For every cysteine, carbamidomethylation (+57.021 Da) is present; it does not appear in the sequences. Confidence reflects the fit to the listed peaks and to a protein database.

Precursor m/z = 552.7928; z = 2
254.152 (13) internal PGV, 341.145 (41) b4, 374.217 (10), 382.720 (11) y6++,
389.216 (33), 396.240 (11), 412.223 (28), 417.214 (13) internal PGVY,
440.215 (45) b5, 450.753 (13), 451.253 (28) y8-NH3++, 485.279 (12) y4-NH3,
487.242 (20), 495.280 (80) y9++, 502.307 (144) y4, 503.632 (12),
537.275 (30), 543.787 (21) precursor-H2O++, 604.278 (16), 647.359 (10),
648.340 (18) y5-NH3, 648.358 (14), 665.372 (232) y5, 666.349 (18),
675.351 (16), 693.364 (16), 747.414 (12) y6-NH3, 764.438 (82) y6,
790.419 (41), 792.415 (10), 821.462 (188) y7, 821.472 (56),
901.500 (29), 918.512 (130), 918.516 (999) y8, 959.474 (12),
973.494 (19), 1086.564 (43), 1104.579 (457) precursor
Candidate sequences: {"DAPGVYAQRK": "near certain, 99%"}
PTMs: none | Elemental formula: C48H77N15O15 | Mass error: -1.2 ppm | Explained intensity: 80% | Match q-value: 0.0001 | Measured neutral mass: 1103.571 Da | Residues the ladder does not order: A7-K10

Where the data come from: Derived from Caulobacter vibrioides NA1000. Sample details: strain: NA1000; medium: PYE. The sample was digested using trypsin. Source instrument: timsTOF Pro.